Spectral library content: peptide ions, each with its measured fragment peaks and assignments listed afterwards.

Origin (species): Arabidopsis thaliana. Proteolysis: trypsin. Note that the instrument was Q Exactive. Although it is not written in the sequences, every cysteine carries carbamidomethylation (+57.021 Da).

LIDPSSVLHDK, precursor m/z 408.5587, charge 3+
86.0971 999 imm(L/I)
88.0399 21 imm(D)
102.0552 23
103.0541 11
110.0716 227 imm(H)
120.0810 357
129.1023 230 y1-H2O
130.0650 21
130.0865 96 y1-NH3
136.0758 66
143.1179 61
147.1128 90 y1
149.0232 21
157.0974 45 internal-PS-CO
159.0913 18
162.0908 12
167.0813 21 internal-PS-H2O
173.1286 13
175.1192 77
177.1020 13
183.1135 12
185.0922 138 internal-PS
199.1804 206 a2
201.1235 47 internal-ID-CO
213.0862 35 internal-DP
227.1746 21 b2
229.1176 12 internal-ID
251.1497 35 internal-LH
253.0927 79 internal-HD
254.1149 11
262.1394 58 y2
271.1034 11
282.1076 22
366.1776 20 internal-LHD
399.1972 124 y3
441.7370 43 y8²⁺
512.2823 67 y4
583.3461 12
611.3521 18 y5
639.3115 11
698.3821 65 y6
785.4173 108 y7
Probability correct: 99%